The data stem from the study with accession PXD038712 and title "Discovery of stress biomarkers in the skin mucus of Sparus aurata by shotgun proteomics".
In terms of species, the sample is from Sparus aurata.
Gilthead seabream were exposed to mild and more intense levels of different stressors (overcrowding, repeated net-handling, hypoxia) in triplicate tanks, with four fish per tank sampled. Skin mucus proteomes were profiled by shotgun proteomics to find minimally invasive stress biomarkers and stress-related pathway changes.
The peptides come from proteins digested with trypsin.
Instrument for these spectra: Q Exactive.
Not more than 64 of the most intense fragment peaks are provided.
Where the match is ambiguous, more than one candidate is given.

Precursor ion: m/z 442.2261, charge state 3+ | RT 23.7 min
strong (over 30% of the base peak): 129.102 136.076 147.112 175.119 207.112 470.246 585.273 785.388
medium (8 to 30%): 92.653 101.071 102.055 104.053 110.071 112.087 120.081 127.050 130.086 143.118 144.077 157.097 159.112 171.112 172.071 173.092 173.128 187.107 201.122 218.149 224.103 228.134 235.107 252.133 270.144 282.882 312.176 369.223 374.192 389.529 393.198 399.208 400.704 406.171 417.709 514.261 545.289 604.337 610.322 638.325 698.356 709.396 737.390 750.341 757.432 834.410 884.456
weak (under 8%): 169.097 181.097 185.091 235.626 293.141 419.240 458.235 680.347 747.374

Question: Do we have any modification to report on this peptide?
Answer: None.

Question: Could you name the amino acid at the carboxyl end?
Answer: That is arginine (R).

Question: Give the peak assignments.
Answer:
y1	175.119
y2	312.176
y3	399.208
y4	470.246
y4++	235.626
y5	585.273
y5++	293.141
y6	698.356
y7	785.388
y7++	393.198
y8	884.456
b2	172.071
y6-H2O	680.347
a2	144.077
internal PTA-H2O	252.133
internal PTA	270.144
imm(H)	110.071
imm(R-NH3)	112.087

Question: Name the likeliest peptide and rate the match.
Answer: NGPTAVSIDASHR
Confidence: 99%

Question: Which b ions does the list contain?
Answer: b2.